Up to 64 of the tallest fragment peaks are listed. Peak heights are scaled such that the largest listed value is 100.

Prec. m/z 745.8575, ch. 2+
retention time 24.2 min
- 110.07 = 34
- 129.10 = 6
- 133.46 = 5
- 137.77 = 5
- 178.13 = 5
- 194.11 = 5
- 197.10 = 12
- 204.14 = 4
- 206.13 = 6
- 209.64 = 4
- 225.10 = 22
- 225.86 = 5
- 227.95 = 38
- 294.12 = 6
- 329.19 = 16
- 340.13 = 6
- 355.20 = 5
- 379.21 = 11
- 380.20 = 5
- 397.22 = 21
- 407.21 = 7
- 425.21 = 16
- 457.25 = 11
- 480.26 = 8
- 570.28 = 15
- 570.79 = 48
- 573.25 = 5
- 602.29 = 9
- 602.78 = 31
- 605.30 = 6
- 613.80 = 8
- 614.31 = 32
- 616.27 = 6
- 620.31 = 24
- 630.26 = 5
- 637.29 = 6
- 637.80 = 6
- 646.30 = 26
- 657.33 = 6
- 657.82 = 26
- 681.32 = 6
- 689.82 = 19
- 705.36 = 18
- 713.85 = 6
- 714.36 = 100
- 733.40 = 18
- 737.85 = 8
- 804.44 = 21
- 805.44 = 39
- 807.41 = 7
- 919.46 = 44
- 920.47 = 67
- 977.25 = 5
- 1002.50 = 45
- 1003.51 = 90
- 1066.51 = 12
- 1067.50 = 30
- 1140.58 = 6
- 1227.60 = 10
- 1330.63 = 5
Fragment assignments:
1002.50	y9-64
919.46	y8
110.07	H immonium
620.31	y5
804.44	y7
397.22	a4
733.40	y6
329.19	y3
425.21	b4
570.28	y10-64^2
457.25	y4
602.29	y10^2
407.21	b4-18
713.85	p-64^2
637.29	y11-17^2
573.25	b10-17^2
Candidate: LSSHM(ox)DALYQGPR [very high]
Chemical formula: C63H99N19O21S
Theoretical neutral mass: 1489.6984 Da
Cleavages seen: 8 of 12
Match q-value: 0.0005
Observed mass: 1489.700 Da
Order not shown by the fragments: L1-S3, G11-R13

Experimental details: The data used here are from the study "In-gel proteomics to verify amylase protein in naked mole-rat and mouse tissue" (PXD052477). Species listed for the study: Mus musculus and Heterocephalus glaber. Sample details: extract: in-gel tryptic digest. Protease: trypsin. The peptide ions were fragmented by HCD; the mass spectrometer was Orbitrap Exploris 480.